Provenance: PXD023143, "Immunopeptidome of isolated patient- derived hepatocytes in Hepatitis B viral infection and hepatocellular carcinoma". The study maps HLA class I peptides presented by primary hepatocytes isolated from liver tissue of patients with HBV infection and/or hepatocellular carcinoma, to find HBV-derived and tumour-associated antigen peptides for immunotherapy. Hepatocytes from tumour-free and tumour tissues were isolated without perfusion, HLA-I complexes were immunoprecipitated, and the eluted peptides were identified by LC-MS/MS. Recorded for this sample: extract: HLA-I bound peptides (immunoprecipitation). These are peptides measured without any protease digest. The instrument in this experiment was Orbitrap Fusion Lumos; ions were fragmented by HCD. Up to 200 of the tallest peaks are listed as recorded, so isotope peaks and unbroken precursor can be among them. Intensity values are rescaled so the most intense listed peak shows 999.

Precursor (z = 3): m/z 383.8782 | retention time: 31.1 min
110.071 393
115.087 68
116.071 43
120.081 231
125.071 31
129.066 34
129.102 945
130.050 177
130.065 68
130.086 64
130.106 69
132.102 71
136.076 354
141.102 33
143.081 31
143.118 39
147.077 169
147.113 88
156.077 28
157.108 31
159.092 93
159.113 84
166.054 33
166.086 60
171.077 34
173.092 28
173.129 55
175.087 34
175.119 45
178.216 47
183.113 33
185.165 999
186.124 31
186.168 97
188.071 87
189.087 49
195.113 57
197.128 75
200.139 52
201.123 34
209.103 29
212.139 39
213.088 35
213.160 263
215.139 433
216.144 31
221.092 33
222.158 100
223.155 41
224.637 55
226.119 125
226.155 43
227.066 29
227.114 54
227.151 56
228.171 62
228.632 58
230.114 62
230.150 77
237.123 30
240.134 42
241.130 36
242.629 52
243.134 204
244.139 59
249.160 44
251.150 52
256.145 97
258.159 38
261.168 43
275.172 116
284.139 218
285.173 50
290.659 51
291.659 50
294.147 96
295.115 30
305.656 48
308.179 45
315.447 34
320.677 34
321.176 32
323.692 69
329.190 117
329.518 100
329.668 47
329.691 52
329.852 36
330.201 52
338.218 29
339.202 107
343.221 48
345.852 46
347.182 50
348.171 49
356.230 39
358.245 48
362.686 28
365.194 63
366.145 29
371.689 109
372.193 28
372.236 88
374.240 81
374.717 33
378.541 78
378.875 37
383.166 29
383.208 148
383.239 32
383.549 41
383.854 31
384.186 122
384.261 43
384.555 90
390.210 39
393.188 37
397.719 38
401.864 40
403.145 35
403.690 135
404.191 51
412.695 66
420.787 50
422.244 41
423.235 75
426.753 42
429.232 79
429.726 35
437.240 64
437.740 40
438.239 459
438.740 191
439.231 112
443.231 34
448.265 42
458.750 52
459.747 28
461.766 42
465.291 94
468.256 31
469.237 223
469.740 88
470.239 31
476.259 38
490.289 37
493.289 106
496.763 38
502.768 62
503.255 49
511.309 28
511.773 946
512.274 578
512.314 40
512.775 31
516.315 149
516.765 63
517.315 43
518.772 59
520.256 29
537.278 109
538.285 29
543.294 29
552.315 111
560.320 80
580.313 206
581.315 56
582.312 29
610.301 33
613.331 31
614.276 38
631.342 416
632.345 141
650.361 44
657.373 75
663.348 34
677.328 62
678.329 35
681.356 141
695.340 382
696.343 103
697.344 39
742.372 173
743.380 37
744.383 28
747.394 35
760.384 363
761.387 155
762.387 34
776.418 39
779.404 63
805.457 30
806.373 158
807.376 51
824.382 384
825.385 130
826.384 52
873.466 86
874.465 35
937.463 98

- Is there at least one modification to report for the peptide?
  Yes, this peptide carries oxidation on M9.

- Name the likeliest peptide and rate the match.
  IVLEDGTKM[+15.9949]K 0.99

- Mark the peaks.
  147.11 [y1], 294.15 [y2], 422.24 [y3], 580.31 [y5], 290.66 [y5^2+], 695.34 [y6], 348.17 [y6^2+], 824.38 [y7], 412.70 [y7^2+], 937.46 [y8], 469.24 [y8^2+], 518.77 [y9^2+], 213.16 [b2], 129.10 [y1-H2O], 130.09 [y1-NH3], 230.15 [y2-CH4SO], 358.25 [y3-CH4SO], 516.32 [y5-CH4SO], 631.34 [y6-CH4SO], 677.33 [y6-H2O], 760.38 [y7-CH4SO], 806.37 [y7-H2O], 403.69 [y7-H2O^2+], 873.47 [y8-CH4SO], 437.24 [y8-CH4SO^2+], 185.17 [a2], 403.15 [internal EDGT], 186.17 [a2 iso1], 404.19 [y7-H2O^2+ iso1], 437.74 [y8-CH4SO^2+ iso1], 469.74 [y8^2+ iso1], 470.24 [y8^2+ iso2], 517.32 [y5-CH4SO iso1], 581.32 [y5 iso1], 632.35 [y6-CH4SO iso1], 678.33 [y6-H2O iso1], 696.34 [y6 iso1], 697.34 [y6 iso2], 761.39 [y7-CH4SO iso1], 762.39 [y7-CH4SO iso2], 807.38 [y7-H2O iso1], 825.39 [y7 iso1], 826.38 [y7 iso2], 874.47 [y8-CH4SO iso1]

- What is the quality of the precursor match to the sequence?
  Referenced to the computed m/z of 383.8776, the error is +1.4 ppm.

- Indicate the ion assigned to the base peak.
  The peak at m/z 185.165 is a2: the first 2 residues (IV), charge 1+, minus CO.

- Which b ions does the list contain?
  b2.

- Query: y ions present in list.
  y1, y2, y3, y5, y6, y7, y8 and y9.